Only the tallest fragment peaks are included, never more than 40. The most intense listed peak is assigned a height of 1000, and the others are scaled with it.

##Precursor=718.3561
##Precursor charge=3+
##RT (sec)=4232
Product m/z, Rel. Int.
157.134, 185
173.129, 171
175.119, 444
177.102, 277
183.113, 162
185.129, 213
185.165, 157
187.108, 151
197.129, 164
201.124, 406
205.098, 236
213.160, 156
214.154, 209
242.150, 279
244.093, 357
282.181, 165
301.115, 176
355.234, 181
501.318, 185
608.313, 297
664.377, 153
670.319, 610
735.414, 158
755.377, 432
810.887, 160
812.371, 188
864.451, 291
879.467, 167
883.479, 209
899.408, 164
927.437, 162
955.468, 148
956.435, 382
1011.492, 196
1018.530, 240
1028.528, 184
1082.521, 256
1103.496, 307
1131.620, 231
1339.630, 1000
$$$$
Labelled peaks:
175.12	y1+ +R
608.31	y5+
755.38	y6+ +F
883.48	y7+ +K
1339.63	y11+
670.32	y11++
927.44	y16++
201.12	b2+ +IS
810.89	y14-NH3++
1011.49	y18-H2O++
183.11	b2-H2O+
282.18	b3-H2O+
173.13	a2+
187.11	int SV
244.09	int DQ
301.12	int DQG
Peptide matches:
#1 ISVTDQGLPDEDKFFATNR (confidence 0.90)
PTMs: none; Molecular formula: C94H145N25O33; Calculated monoisotopic mass: 2152.0437 Da; Matched intensity: 50%; Backbone bonds with an ion: 7 of 18; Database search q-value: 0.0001; Organism: Phaeocystis antarctica; Precursor neutral mass: 2152.046 Da

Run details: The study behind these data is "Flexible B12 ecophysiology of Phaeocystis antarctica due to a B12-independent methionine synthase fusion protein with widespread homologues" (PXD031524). Material from Phaeocystis antarctica was analysed. enzyme=trypsin. Tandem mass spectra were obtained on Q Exactive.